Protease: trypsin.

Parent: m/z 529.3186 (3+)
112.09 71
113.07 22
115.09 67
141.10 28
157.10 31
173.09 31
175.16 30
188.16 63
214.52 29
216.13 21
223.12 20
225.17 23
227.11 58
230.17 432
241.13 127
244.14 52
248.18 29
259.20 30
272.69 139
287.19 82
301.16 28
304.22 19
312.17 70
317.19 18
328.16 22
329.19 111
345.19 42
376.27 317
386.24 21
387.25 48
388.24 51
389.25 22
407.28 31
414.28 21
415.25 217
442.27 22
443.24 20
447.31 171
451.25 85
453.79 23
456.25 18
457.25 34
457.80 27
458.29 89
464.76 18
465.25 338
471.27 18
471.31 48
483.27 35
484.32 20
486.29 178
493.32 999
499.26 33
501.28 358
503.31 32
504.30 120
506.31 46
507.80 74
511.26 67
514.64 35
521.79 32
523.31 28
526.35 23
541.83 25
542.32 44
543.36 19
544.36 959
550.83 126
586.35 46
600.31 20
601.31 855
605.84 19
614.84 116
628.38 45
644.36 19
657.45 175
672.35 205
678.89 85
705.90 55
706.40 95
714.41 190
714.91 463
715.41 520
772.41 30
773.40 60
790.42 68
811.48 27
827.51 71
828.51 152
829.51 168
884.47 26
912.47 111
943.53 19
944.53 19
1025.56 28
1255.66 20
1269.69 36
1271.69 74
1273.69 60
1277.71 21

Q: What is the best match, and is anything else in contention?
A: [TMT6plex]-GQAN[Deamidated]ATRIPAK[TMT6plex] (firm, 99%)

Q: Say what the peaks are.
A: 493.32 -> y7++; 544.36 -> y3; 601.31 -> b4; 230.17 -> whole tag; 465.25 -> b7++; 376.27 -> y1; 415.25 -> b2; 672.35 -> b5; 486.29 -> b3; 657.45 -> y4; 447.31 -> y2; 272.69 -> y3++; 550.83 -> y8++; 329.19 -> int ATR; 912.47 -> b7-NH3; 458.29 -> a3; 287.19 -> b1; 112.09 -> imm(R-NH3); 773.40 -> b6; 387.25 -> a2; 586.35 -> y9++; 542.32 -> y8-NH3++; 521.79 -> b8++; 407.28 -> y5++; 173.09 -> int AT; 259.20 -> a1; 523.31 -> precursor-H2O+++; 1025.56 -> b8-NH3; 457.80 -> y6++; 541.83 -> y8-H2O++; 526.35 -> y3-H2O; 442.27 -> int ATRI; 484.32 -> y7-H2O++; 644.36 -> a5; 605.84 -> b10++; 456.25 -> b7-H2O++

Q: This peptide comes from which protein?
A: Microtubule-associated protein tau (MAPT, P10636), residues 481 to 491.

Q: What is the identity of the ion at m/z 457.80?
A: Peak m/z 457.80 -> y6++: the last 6 residues (TRIPAK), charge 2+.